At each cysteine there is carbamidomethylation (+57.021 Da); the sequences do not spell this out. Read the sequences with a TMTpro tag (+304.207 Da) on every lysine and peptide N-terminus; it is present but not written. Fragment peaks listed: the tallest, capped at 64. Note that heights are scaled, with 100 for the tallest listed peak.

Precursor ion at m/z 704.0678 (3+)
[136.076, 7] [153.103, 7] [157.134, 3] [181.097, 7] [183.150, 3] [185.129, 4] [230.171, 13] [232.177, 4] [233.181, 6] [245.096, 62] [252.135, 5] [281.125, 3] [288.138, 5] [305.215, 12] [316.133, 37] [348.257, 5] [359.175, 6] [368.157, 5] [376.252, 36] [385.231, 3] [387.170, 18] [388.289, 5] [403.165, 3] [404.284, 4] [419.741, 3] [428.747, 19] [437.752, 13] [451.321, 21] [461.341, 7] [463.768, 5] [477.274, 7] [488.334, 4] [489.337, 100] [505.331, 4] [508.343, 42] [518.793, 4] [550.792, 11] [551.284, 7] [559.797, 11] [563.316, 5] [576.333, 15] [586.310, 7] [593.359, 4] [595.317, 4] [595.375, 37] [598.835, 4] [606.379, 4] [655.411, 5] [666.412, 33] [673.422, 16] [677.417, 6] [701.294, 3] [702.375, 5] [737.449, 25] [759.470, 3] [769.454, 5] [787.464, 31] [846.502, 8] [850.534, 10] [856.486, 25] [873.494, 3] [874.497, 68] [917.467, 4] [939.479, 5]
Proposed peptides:
* ALPSNSPM[Oxidation]AALAASGK, 0.99
Molecular formula: C79[13C]14H158N20[15N]4O28S; Calculated mass: 2109.1749 Da; Mass error: +3.1 ppm; Intensity explained: 72%; Bonds covered: 11 of 15; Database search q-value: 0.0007; Organism: Rattus norvegicus; Observed mass: 2109.182 Da; Order not fixed by the main ion series: P3-S4, P7-A10
Assignments: 157.134 int. AL-CO; 185.129 int. AL; 245.096 int. PM[Oxidation]; 305.215 intact tag; 316.133 int. PM[Oxidation]A; 348.257 a1; 376.252 b1; 387.170 int. PM[Oxidation]AA; 403.165 int. SPM[Oxidation]A; 451.321 y1; 461.341 a2; 489.337 b2; 508.343 y2; 595.375 y3; 655.411 b4-H2O; 666.412 y4; 673.422 b4; 737.449 y5; 759.470 a5; 769.454 b5-H2O; 787.464 b5; 846.502 a6; 850.534 y6; 856.486 b6-H2O; 874.497 b6

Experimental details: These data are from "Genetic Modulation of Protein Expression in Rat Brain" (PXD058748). Taxonomy: Rattus norvegicus. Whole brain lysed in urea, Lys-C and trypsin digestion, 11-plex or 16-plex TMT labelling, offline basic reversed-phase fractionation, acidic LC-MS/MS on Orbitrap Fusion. The sample: material: whole brain. Enzyme used for proteolysis: trypsin. Spectra were recorded on Orbitrap Fusion using HCD fragmentation.